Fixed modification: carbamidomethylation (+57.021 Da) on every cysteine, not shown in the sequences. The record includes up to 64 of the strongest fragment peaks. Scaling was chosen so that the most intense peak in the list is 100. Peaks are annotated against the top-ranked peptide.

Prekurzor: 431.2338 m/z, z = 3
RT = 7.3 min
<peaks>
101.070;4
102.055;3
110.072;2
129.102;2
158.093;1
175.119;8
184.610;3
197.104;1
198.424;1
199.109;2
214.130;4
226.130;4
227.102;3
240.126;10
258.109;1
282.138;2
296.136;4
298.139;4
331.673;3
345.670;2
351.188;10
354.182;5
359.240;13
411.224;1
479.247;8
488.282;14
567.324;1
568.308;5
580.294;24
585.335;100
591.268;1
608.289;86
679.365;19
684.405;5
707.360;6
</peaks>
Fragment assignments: y5 585.335 | b5 608.289 | a5 580.294 | a6 679.365 | y4 488.282 | y3 359.240 | b4^2+ 240.126 | b3 351.188 | b4 479.247 | y1 175.119 | b6 707.360 | b6^2+ 354.182 | y6 684.405 | y5-17 568.308 | int(PEA) 298.139 | Imm-Q 101.070 | b2 214.130 | b5-17^2+ 296.136 | Imm-E 102.055 | int(PE) 227.102 | int(PE-28) 199.109 | Imm-H 110.072 | b6-17^2+ 345.670 | int(QE) 258.109 | b2-17 197.104 | y1-17 158.093 | y5-18 567.324 | b5-17 591.268 | int(PEAL) 411.224
Leading candidate: GRHQEVPEALR
Confidence: firm, 99%
Chemical formula: C54H90N20O17 | Error: +0.2 ppm | Share of listed intensity explained: 96% | Bonds covered: 8 of 10 | Protein match: Uncharacterized protein (SMACR_05977, A0A8S8ZUR8) | Position in protein: 178-188 | Taxon: Sordaria macrospora | Order taken from the database: G1-R2, A9-L10

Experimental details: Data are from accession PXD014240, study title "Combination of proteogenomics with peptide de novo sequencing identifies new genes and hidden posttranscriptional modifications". The analysed material came from Sordaria macrospora. The sample: strain: R19027 (wild type); genotype: wild type; genome: PRJNA391581; material: mycelium; time: 7 days; medium: BMM liquid medium; method: trypsin digestion, pH 8. Cleavage enzyme: trypsin.